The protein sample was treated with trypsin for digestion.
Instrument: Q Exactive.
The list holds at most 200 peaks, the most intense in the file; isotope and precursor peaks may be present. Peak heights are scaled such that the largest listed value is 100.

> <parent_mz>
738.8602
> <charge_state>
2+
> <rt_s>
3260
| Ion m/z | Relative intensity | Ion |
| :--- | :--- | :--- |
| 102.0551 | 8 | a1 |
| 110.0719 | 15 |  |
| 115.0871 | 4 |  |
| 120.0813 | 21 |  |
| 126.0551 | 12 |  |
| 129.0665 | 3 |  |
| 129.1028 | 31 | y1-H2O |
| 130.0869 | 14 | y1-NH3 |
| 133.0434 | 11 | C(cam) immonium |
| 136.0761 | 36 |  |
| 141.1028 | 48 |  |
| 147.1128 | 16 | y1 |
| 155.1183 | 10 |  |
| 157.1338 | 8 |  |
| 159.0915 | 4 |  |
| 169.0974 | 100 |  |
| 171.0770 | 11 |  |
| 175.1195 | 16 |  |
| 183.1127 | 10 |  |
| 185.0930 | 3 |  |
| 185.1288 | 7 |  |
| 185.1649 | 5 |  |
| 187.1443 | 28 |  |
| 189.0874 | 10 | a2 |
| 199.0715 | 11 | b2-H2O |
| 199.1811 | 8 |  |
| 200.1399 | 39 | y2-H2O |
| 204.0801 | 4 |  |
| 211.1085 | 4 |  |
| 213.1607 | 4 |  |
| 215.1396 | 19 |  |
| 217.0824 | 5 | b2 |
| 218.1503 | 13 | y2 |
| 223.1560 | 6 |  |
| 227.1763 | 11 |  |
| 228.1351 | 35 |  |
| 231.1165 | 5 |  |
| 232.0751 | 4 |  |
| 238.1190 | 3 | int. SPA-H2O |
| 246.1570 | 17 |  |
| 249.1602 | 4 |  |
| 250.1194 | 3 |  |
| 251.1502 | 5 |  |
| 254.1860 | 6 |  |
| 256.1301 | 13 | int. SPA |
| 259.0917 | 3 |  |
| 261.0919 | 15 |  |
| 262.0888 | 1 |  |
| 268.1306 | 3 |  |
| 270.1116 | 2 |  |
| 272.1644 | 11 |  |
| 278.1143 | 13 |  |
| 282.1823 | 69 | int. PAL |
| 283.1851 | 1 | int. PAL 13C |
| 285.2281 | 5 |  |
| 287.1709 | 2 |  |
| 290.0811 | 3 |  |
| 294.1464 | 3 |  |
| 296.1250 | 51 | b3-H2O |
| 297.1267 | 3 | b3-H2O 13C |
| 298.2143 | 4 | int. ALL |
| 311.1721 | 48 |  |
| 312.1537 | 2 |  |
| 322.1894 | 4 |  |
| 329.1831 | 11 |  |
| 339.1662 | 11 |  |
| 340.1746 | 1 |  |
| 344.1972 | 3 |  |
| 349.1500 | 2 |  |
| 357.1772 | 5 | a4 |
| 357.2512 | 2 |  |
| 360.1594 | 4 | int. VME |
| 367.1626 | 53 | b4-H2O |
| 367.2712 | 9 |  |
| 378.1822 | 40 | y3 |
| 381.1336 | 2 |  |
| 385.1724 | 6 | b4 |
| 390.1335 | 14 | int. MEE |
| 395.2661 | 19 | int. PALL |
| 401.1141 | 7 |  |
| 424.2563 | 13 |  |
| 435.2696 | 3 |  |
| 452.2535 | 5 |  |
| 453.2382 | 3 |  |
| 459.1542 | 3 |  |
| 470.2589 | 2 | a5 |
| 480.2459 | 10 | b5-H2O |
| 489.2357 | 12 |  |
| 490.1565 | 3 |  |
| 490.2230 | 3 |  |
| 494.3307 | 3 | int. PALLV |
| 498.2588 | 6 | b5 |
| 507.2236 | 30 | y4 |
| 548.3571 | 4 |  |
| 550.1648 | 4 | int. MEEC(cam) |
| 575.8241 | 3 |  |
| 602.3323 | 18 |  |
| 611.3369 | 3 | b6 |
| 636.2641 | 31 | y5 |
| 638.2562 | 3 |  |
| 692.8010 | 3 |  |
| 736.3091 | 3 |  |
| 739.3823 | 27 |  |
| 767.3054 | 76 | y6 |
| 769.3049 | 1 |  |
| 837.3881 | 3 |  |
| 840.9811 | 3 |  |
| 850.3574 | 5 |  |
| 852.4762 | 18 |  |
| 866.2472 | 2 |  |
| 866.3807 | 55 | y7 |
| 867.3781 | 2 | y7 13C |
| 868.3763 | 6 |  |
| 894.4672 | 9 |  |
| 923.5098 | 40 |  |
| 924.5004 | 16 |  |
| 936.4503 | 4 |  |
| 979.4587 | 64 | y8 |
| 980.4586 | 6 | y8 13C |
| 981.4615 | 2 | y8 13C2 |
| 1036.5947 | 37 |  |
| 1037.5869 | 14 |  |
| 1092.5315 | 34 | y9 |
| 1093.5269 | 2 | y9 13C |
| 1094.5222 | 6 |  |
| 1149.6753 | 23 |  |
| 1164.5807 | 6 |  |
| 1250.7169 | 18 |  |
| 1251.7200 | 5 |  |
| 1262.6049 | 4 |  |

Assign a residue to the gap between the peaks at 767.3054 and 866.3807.
They sit 99.0753 apart, and that matches valine (V) (residue mass 99.0684).

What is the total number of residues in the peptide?
Peptide length = 13 residues.

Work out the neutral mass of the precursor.
It is 1475.706 Da, since (m/z − 1.00728) × 2 gives that value.

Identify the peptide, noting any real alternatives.
ESPALLVMEEC(cam)AK
Est. probability: 99%
Likely interfering peptide: NLTIIALHIGGEAR (2+), giving 175.12 y1, 228.14 b2, 246.16 y2, 329.18 b3, 739.38 y7, 923.51 y9, 1036.59 y10, 1149.68 y11, 1250.72 y12